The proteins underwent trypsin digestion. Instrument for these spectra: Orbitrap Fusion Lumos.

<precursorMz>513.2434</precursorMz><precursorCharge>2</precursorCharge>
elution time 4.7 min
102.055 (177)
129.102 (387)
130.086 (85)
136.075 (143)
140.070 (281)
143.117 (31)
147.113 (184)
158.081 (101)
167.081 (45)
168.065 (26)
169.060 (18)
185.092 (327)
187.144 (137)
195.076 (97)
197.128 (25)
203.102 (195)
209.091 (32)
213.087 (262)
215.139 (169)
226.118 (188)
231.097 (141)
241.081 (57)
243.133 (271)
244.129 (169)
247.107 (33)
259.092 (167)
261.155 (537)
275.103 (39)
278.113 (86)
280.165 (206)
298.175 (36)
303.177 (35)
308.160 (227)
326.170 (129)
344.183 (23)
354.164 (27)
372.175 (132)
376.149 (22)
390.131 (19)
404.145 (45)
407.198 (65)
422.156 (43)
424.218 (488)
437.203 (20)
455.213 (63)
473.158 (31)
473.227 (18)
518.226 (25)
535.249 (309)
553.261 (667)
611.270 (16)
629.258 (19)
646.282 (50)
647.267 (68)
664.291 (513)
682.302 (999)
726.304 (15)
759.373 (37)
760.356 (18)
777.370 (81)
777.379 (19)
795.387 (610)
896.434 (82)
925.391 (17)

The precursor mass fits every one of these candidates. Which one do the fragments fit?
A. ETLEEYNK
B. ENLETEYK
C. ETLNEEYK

Answer: A
Matches (b and y ions) = 10 for A, 2 for B and 6 for C.

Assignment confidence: 99%
Peak labels: 102.055 [a1], 129.102 [y1-18], 130.086 [y1-17], 136.075 [immonium Y], 147.113 [y1], 187.144 [int TL-28], 197.128 [int TL-18], 203.102 [a2], 213.087 [b2-18], 215.139 [int TL], 231.097 [b2], 241.081 [int EE-18], 243.133 [int LE], 244.129 [y2-17], 259.092 [int EE], 261.155 [y2], 278.113 [int YN], 326.170 [b3-18], 344.183 [b3], 354.164 [int LEE-18], 372.175 [int LEE], 404.145 [int EEY-18], 422.156 [int EEY], 424.218 [y3], 455.213 [b4-18], 473.227 [b4], 535.249 [y4-18], 553.261 [y4], 664.291 [y5-18], 682.302 [y5], 777.379 [y6-18], 795.387 [y6], 896.434 [y7]